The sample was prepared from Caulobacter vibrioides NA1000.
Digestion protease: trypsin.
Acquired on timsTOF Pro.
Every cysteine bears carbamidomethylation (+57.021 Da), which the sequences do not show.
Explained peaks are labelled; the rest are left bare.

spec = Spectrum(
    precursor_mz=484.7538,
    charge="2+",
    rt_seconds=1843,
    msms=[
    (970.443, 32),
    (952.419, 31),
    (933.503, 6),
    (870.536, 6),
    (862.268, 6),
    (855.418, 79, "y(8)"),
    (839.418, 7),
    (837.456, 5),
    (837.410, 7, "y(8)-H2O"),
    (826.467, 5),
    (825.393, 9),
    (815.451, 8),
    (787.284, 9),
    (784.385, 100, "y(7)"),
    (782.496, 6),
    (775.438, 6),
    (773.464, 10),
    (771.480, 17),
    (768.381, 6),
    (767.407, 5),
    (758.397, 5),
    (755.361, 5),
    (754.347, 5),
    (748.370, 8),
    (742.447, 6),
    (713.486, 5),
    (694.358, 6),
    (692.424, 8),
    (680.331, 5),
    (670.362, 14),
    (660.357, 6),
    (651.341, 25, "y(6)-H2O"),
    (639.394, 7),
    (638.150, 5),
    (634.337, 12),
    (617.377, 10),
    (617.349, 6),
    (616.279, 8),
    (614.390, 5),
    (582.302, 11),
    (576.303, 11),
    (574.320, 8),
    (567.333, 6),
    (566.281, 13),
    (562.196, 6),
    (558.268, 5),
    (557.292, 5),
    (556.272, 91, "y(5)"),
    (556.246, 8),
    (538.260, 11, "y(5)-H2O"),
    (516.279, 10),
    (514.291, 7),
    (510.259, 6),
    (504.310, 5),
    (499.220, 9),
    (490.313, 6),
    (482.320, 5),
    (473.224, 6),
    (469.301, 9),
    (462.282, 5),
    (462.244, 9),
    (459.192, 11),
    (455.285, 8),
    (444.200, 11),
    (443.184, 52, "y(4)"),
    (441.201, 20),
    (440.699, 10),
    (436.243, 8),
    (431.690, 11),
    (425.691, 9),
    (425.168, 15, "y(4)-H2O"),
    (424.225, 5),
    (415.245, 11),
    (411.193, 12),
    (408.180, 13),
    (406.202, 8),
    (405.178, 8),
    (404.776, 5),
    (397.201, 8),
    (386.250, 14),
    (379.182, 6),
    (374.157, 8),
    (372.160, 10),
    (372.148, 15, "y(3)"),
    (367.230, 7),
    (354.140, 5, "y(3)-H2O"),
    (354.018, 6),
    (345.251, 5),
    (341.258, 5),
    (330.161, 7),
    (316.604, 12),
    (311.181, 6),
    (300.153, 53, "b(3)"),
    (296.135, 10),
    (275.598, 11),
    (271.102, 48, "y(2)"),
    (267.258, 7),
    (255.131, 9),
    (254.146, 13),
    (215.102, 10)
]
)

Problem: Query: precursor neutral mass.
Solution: 967.493 Da [(m/z − 1.00728) × 2].

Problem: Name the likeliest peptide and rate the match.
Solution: LADLLATHD [99%]

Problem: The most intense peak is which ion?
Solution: The peak at m/z 784.385 comes from y(7), that is, the last 7 residues (DLLATHD), charge 1+.

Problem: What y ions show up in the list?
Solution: y2, y3, y4, y5, y7 and y8.

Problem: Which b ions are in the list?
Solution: b3.